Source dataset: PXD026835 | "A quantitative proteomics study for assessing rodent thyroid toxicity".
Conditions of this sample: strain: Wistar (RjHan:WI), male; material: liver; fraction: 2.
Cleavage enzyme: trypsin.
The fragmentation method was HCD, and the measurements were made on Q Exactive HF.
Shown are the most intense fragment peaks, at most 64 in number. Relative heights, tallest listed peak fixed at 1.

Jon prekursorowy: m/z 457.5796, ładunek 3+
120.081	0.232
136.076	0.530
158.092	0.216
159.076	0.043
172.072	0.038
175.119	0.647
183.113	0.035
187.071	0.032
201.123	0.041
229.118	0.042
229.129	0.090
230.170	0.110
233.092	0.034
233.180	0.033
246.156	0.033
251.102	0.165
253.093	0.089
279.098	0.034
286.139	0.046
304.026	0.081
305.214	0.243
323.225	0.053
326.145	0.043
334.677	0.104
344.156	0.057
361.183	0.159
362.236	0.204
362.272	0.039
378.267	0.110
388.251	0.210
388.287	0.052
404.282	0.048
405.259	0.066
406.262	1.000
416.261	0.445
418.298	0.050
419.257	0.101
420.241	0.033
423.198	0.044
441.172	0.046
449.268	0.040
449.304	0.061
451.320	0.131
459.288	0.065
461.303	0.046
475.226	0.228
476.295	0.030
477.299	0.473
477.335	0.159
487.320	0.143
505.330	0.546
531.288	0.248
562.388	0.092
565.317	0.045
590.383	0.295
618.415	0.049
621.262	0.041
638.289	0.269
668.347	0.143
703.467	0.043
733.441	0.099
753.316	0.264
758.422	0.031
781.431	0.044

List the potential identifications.
(+304.21)-TVIDYNGER
Estimated confidence: 0.99
Lower-ranked matches: none close

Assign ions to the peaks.
175.119 y1 +R | 361.183 y3 +GE | 475.226 y4 +N | 638.289 y5 +Y | 753.316 y6 +D | 406.262 b1 +(+304.21)-T | 505.330 b2 +V | 618.415 b3 +I | 733.441 b4 +D | 158.092 y1-NH3 | 344.156 y3-NH3 | 621.262 y5-NH3 | 487.320 b2-H2O | 378.267 a1 | 477.335 a2 | 159.076 internal GE-CO | 172.072 internal NG | 187.071 internal GE | 201.123 internal ID-CO | 229.118 internal ID | 251.102 internal DY-CO | 279.098 internal DY | 136.076 imm Y | 305.214 cleaved tag
Likely also present: (+304.21)-TALIHDGLAR (3+), giving 246.156 y2 | 416.261 y4 | 477.299 b2 | 531.288 y5 | 590.383 b3 | 668.347 y6 | 703.467 b4 | 781.431 y7